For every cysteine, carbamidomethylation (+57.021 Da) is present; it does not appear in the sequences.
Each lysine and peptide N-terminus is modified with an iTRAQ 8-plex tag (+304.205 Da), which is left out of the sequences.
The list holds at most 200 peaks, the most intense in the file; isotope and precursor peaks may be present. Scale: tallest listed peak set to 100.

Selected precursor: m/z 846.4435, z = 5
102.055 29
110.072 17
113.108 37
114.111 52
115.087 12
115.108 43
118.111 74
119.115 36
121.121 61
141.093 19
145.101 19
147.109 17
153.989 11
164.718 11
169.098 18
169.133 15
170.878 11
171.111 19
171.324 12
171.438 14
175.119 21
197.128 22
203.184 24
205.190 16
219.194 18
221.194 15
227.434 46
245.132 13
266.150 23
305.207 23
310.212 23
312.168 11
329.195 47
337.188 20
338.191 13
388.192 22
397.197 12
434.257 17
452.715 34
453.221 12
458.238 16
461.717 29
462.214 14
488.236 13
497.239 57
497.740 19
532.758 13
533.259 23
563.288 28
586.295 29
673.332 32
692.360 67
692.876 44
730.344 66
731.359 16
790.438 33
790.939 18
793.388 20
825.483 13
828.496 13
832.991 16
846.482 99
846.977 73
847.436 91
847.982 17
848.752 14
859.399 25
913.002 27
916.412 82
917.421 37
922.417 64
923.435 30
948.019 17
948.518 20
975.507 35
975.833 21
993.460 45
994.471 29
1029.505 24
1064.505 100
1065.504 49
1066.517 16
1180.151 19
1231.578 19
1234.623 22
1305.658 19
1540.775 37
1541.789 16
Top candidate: EEETEAAIGAPPAATEGPETKPVLMALGEGSGAEGPR
Conf.: 90%
Modified residues: only the fixed ones
Molecular formula: C167[13C]14H295N47[15N]2O64S
Calculated mass: 4227.1467 Da
Intensity explained: 52%
Backbone bonds with an ion: 19 of 36
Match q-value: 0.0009
Neutral mass: 4227.181 Da
Residues whose order the peaks leave open: E3-T4, I8-G9, P11-K21, P22-L24, M25-A26, G32-A33, G35-P36
What each peak is: 175.119 y(1)+, 329.195 y(3)+, 458.238 y(4)+, 586.295 y(6)+, 673.332 y(7)+, 730.344 y(8)+, 859.399 y(9)+, 916.412 y(10)+, 1029.505 y(11)+, 1231.578 y(13)+, 1540.775 y(16)+, 434.257 b(1)+, 563.288 b(2)+, 793.388 b(4)+, 922.417 b(5)+, 993.460 b(6)+, 1064.505 b(7)+, 1234.623 b(9)+, 1305.658 b(10)+, 312.168 y(3)-NH3+, 169.098 internal AP, 169.133 internal PV-CO, 171.111 internal IG, 197.128 internal PV, 245.132 internal LM, 266.150 internal APP, 310.212 internal PVL, 337.188 internal APPA, 102.055 imm E, 113.108 tag reporter, 114.111 tag reporter, 115.108 tag reporter, 118.111 tag reporter, 119.115 tag reporter, 121.121 tag reporter, 917.421 y(10)+ M+1, 994.471 b(6)+ M+1, 1065.504 b(7)+ M+1, 1541.789 y(16)+ M+1

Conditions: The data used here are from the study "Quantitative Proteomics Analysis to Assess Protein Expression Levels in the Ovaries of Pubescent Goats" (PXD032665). The origin of the sample is Capra hircus. Experimental condition: strain: Anhui white goat; material: ovary; itraq mix: prepubertal and pubertal ovaries. Protein cleavage by trypsin. The measurements were made on Q Exactive HF.